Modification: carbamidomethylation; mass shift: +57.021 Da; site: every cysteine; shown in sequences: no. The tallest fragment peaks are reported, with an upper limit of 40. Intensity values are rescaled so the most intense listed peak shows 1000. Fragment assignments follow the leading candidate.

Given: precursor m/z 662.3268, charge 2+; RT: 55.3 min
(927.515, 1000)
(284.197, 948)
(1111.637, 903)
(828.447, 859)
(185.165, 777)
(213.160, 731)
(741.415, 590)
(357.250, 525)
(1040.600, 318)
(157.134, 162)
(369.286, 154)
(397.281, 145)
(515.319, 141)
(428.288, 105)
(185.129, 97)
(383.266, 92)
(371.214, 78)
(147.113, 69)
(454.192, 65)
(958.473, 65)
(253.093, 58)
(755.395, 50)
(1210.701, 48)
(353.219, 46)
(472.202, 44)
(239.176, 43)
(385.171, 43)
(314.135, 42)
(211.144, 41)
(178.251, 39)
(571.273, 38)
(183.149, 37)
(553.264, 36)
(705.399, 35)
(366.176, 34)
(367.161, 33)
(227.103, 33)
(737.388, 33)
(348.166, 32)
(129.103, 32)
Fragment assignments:
129.103	y1-H2O
147.113	y1
253.093	b2
348.166	b3-H2O
366.176	b3
958.473	y8
Leading candidate: HDIPDLDELEK
Est. probability: 90%
PTMs: none
Residues whose order the peaks leave open: H1-D2, P4-E10
Probable co-eluting peptide: IVAIVSPESAPIK, 2+, precursor 662.40. Ions: b2 213.160, b3 284.197, y3 357.250, b4 397.281, y4 428.288, y5 515.319, y7 741.415, y8 828.447, y9 927.515, y10 1040.600, y11 1111.637, y12 1210.701

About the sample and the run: Sample from Moorella thermoacetica ATCC 39073. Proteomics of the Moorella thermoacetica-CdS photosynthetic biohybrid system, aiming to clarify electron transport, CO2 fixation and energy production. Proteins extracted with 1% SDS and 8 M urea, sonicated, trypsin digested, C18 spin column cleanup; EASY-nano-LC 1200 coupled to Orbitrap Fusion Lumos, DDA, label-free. Sample details: strain: ATCC 39073. Digestion of the proteins employed trypsin. Setup: Orbitrap Fusion Lumos, HCD.